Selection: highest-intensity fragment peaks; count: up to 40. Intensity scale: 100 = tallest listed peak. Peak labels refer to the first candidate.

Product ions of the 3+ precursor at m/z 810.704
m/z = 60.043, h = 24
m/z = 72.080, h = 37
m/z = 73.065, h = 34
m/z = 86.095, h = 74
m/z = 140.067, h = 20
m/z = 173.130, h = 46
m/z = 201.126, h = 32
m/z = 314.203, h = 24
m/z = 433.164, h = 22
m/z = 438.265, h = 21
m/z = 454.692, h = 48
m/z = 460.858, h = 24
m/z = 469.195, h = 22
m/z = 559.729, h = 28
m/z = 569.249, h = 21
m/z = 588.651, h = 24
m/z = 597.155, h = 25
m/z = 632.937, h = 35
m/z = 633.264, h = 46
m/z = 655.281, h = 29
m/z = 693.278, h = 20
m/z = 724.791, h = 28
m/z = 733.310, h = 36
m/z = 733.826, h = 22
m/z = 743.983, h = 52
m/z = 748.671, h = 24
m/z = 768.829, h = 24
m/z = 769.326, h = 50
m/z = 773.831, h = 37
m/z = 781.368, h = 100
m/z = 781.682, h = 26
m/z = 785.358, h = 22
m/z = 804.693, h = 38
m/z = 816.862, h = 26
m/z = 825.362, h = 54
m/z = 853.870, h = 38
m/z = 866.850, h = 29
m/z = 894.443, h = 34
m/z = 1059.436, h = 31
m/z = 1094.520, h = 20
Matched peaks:
- y7, 781.37
- immonium L/I, 86.10
- a2, 173.13
- p-18^3, 804.69
- immonium V, 72.08
- y8, 894.44
- b2, 201.13
- y16^2, 866.85
- y22^3, 781.68
- b3, 314.20
- immonium S, 60.04
- y10, 1094.52
Best match: SLLGQAQGDVEEAEALGAEFMAR and a calcium ion in place of two protons (+37.947 Da), position not fixed by the fragments
Probability: 40%
Precursor neutral mass: 2429.090 Da

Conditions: This sample is of Haloferax mediterranei ATCC 33500 origin. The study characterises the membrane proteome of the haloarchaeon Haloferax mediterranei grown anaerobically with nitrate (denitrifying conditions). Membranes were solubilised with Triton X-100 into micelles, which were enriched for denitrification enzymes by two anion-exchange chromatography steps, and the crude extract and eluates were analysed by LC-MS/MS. Experimental condition: strain: R-4 (ATCC 33500); material: membrane fraction (detergent micelles); genotype: wild type; treatment: anaerobic with 50 mM nitrate (denitrifying); time: 6 days anaerobic incubation; medium: 20% salt water with 0.5% yeast extract; extract: Triton X-100 solubilised membrane proteins; method: reversed-phase peptide LC, positive ESI QTOF, Auto MS/MS. Digestion was done with trypsin. Fragmentation method: CID.